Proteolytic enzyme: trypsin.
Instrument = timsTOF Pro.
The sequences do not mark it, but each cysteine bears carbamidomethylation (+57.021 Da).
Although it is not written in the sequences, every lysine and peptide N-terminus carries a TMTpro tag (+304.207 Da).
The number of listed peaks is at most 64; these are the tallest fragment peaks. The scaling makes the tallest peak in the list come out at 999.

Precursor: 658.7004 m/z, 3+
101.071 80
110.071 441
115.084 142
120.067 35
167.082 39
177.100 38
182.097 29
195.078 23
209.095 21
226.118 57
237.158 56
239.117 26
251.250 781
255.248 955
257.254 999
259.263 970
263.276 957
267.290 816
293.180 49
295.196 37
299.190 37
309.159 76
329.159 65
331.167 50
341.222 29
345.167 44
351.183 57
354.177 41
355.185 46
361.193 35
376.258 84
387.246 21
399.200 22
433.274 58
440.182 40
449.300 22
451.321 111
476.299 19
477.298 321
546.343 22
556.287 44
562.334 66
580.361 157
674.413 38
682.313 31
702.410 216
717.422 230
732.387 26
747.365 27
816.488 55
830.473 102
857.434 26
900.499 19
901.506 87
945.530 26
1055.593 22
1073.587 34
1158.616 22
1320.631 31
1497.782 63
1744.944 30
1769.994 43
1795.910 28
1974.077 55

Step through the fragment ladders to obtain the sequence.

Neutral mass 1973.079 Da (precursor m/z 658.7004, 3+).

y ladder, starting at 19.018 for water plus a proton, read from the C-terminus:
y1 451.321: +432.303 = K(+304.21)
y2 580.361: +129.040 = E
y3 717.422: +137.061 = H
y4 816.488: +99.066 = V
y5 945.530: +129.042 = E
y6 1073.587: +128.057 = Q
y? 1497.782: +424.195 = residues not identified by this step
Last y ion to MH+: 476.30 = possibly A + T, after taking off the terminal +304.21 (order not shown)

b ions in order from the N-terminus, measured from a proton (1.007):
b2 477.298: +476.291 = possibly A + T, after taking off the terminal +304.21 (order not shown)
b4 702.410: +225.112 = possibly P + Q (order not shown)
b5 830.473: +128.063 = Q
b6 901.506: +71.033 = A
b8 1158.616: +257.110 = possibly A + W, or E + Q (order not shown)

Putting the steps together: (476.291 Da)(225.112 Da)QAQEVHEK. This is not a full sequence.

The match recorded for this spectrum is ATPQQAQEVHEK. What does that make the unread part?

[TMTpro]-AT weighs 476.292, for the gap of 476.291.
PQ weighs 225.111, for the gap of 225.112.
The whole peptide comes to 1973.083 Da, against 1973.079 measured.

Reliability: very high, 99%
Peaks accounted for:
451.321,y1
580.361,y2
717.422,y3
816.488,y4
945.530,y5
1073.587,y6
1497.782,y10
477.298,b2
702.410,b4
830.473,b5
901.506,b6
1158.616,b8
449.300,a2
674.413,a4
1974.077,precursor
354.177,internal-PQQ
682.313,internal-PQQAQE
101.071,immonium Q
110.071,immonium H